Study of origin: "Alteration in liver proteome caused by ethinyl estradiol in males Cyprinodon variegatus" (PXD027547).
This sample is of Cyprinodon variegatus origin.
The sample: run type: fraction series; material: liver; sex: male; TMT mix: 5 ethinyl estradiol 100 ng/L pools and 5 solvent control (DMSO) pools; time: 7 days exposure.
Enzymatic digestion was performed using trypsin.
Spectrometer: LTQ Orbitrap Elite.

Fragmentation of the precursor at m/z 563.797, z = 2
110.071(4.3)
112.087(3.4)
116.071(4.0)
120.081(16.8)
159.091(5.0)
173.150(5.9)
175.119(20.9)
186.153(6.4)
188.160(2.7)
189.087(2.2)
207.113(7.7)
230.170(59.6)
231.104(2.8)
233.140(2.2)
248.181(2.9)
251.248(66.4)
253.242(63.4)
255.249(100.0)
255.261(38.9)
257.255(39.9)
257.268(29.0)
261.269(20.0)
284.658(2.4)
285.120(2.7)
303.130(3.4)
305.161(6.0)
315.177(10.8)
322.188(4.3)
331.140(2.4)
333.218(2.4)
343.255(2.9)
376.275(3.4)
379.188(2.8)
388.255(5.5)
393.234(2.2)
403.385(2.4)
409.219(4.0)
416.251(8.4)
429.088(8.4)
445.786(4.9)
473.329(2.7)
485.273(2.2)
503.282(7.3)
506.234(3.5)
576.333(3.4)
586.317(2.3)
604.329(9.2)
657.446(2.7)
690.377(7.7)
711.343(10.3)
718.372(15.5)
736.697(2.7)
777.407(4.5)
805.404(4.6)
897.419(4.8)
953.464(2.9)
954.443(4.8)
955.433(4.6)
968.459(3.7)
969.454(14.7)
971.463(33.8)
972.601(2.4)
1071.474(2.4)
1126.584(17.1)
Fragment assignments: 175.119 [y1 +R] | 322.188 [y2 +F] | 409.219 [y3 +S] | 711.343 [y6 +STN] | 416.251 [b1 +[+229.1629]-W] | 503.282 [b2 +S] | 604.329 [b3 +T] | 718.372 [b4 +N] | 805.404 [b5 +S] | 305.161 [y2-17] | 506.234 [y4-17] | 485.273 [b2-18] | 586.317 [b3-18] | 388.255 [a1] | 576.333 [a3] | 690.377 [a4] | 777.407 [a5] | 1126.584 [precursor] | 112.087 [R-17 immonium] | 120.081 [F immonium] | 159.091 [W immonium] | 230.170 [tag ion]
Putative IDs:
1) [+229.1629]-WSTNSFR [almost certain]
Modifications: a TMT 6/10/11-plex tag on the N-terminus; Elemental formula: C48[13C]4H76N13[15N]O14; Calculated monoisotopic mass: 1125.5770 Da; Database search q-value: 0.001; Neutral mass: 1125.579 Da